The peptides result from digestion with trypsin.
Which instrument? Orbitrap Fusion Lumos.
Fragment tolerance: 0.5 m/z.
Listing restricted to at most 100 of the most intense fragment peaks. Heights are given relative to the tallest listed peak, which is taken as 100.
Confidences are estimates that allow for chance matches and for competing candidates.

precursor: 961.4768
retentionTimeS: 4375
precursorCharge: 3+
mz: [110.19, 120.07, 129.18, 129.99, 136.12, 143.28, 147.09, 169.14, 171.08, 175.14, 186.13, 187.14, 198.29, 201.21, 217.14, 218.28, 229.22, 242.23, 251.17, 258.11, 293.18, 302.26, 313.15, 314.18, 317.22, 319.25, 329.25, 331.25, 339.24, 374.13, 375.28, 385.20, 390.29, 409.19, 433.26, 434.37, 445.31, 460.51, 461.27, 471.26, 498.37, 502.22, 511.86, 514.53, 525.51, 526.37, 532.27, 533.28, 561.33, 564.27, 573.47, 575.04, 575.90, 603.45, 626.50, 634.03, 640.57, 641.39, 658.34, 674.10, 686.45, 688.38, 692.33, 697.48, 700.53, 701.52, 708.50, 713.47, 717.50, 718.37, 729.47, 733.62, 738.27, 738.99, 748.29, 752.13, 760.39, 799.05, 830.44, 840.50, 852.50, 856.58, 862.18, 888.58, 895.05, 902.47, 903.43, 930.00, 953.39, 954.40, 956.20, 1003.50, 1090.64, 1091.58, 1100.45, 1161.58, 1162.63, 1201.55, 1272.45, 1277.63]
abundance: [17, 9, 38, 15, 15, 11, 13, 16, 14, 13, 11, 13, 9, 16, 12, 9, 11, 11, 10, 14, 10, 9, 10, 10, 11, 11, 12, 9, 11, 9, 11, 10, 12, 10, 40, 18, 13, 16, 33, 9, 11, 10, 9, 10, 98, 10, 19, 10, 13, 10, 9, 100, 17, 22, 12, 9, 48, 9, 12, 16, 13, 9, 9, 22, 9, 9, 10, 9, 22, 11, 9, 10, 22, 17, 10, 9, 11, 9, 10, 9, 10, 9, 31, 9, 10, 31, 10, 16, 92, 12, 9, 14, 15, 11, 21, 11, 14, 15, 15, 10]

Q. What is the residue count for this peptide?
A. Its length is 27 residues.

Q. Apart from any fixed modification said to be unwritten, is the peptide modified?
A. Nope.

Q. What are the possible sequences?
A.
- KLDEEAPHEVMLTIDASTGQNAVSQAK (confidence 0.99)

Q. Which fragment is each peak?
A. 110.19 imm(H), 129.18 y1-H2O, 147.09 y1, 242.23 b2, 329.25 a3 or y3-NH3, 339.24 b3-H2O, 433.26 y4, 525.51 b9++, 532.27 y5, 575.04 b10++ or b15+++, 603.45 y6, 640.57 b11++, 686.45 b6 or y14-H2O++, 717.50 y7, 718.37 y7 13C, 902.47 y9, 903.43 y9 13C, 1003.50 y10, 1090.64 y11, 1091.58 y11 13C, 1161.58 y12

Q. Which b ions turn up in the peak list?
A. b2, b9 and b11.

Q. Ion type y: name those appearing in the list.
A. y1, y4, y5, y6, y7, y9, y10, y11 and y12.